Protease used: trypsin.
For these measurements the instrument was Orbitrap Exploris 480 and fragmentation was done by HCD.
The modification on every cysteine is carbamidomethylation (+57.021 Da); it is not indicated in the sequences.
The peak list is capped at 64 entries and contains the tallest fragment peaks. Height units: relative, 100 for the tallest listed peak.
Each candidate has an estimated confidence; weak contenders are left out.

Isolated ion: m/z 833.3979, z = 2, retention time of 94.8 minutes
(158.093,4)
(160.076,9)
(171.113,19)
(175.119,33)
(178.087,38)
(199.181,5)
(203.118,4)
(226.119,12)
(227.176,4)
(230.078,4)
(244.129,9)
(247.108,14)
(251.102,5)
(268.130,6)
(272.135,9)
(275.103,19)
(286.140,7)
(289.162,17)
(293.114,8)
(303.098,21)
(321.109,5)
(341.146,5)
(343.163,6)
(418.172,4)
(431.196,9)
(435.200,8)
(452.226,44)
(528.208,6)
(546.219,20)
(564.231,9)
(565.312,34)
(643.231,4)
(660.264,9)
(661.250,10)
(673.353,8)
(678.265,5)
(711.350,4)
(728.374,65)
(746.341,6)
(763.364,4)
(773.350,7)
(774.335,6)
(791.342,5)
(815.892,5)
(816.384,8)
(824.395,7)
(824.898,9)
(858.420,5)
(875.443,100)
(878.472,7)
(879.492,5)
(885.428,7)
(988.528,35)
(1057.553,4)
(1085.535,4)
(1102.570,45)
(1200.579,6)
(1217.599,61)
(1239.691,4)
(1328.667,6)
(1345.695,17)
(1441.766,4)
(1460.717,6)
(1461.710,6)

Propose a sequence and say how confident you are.
1. (+42.01)-YDKDNLFYIYNR (90%)

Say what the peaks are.
175.119 y1, 289.162 y2, 452.226 y3, 565.312 y4, 728.374 y5, 875.443 y6, 988.528 y7, 1102.570 y8, 1217.599 y9, 1345.695 y10, 673.353 y10 2+, 1460.717 y11, 321.109 b2, 564.231 b4, 746.341 b11 2+, 158.093 y1-NH3, 272.135 y2-NH3, 435.200 y3-NH3, 711.350 y5-NH3, 858.420 y6-NH3, 1085.535 y8-NH3, 1200.579 y9-NH3, 1328.667 y10-NH3, 303.098 b2-H2O, 431.196 b3-H2O, 546.219 b4-H2O, 660.264 b5-H2O, 661.250 b5-NH3, 773.350 b6-H2O, 774.335 b6-NH3, 178.087 a1, 293.114 a2, 824.395 p-H2O 2+, 230.078 int. DN, 244.129 int. DK, 343.163 int. DNL, 824.898 p-H2O 2+ iso1, 1461.710 y11 iso1

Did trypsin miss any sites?
1, namely after K3.

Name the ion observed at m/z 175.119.
m/z 175.119 is due to y1, that is, the last residue (R), charge 1+.

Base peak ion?
Identity of m/z 875.443: y6 - the last 6 residues (FYIYNR), charge 1+.

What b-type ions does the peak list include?
b2, b4 and b11.